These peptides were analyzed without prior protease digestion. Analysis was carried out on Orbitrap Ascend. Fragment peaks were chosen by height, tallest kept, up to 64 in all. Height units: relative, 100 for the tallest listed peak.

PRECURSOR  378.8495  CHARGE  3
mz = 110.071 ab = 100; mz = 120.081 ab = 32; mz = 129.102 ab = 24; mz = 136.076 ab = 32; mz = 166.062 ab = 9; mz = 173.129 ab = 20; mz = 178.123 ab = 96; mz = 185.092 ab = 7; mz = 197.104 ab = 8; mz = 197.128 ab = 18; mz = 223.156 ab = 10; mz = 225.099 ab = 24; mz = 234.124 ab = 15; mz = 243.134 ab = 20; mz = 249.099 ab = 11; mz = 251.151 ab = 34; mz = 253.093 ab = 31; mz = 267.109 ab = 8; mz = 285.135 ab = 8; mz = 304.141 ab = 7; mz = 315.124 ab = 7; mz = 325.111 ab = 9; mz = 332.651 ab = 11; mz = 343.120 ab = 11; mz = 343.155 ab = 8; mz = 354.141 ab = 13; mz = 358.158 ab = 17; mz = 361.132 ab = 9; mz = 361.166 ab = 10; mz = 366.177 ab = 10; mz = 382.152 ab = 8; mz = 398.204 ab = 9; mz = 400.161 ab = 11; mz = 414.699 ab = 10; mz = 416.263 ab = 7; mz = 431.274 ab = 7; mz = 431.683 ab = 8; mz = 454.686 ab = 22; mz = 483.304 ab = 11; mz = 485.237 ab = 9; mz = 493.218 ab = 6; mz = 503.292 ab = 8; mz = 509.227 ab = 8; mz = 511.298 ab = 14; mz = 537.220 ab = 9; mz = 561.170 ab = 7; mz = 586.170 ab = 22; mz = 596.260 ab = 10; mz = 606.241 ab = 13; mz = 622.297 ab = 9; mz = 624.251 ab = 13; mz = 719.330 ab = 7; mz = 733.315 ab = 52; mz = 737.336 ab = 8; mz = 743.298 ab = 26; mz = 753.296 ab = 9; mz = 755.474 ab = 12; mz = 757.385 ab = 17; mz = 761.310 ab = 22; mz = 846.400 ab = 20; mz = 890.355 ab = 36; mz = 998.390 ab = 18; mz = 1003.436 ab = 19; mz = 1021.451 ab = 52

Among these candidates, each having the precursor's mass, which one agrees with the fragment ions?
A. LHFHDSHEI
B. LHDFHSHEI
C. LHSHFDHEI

Select B (LHDFHSHEI). Matched b and y ions: 6 for A, 8 for B and 5 for C.

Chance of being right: 99%
Ion assignments:
110.07 immonium H
120.08 immonium F
223.16 a2
243.13 y2-H2O
251.15 b2
354.14 internal SHE
366.18 b3
398.20 y3
400.16 internal HDF
485.24 y4
493.22 b8-H2O++
509.23 internal FHSH
537.22 internal HDFH
622.30 y5
719.33 b6-H2O
737.34 b6
1003.44 b8
1021.45 y8